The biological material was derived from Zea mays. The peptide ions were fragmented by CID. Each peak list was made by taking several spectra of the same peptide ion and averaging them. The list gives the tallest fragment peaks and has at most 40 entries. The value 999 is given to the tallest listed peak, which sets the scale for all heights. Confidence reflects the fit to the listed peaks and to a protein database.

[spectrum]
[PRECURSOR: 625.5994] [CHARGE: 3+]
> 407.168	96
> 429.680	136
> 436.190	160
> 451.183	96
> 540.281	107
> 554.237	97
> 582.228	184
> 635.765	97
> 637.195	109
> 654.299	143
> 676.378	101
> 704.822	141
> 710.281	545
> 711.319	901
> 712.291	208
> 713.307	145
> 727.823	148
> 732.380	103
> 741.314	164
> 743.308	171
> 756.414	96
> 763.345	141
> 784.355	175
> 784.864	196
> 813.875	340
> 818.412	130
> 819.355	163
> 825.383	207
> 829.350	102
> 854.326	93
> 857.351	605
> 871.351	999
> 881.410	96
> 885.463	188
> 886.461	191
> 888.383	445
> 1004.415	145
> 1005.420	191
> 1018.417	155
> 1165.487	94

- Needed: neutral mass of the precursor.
  The expression (m/z − 1.00728) × 3 evaluates to 1873.776 Da.

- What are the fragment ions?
  y6 (654.30), y7 +G (711.32), y8 +C[Carbamidomethyl] (871.35), y9 +F (1018.42), y10 +F (1165.49), b4 (451.18), b5 +M (582.23), b6 +Q (710.28), b7 +F (857.35), b8 +F (1004.42), y8-NH3 (854.33), a5 (554.24), a7 (829.35), internal-MQF (407.17)

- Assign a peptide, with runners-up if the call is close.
  THPDMQFFC[Carbamidomethyl]GDSSFAK 99%

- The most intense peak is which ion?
  m/z 871.351: y8, the last 8 residues (CGDSSFAK), charge 1+.

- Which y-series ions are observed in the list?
  y6, y7, y8, y9 and y10.

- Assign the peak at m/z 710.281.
  m/z 710.281 corresponds to b6, i.e. the first 6 residues (THPDMQ), charge 1+.

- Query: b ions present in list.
  b4, b5, b6, b7 and b8.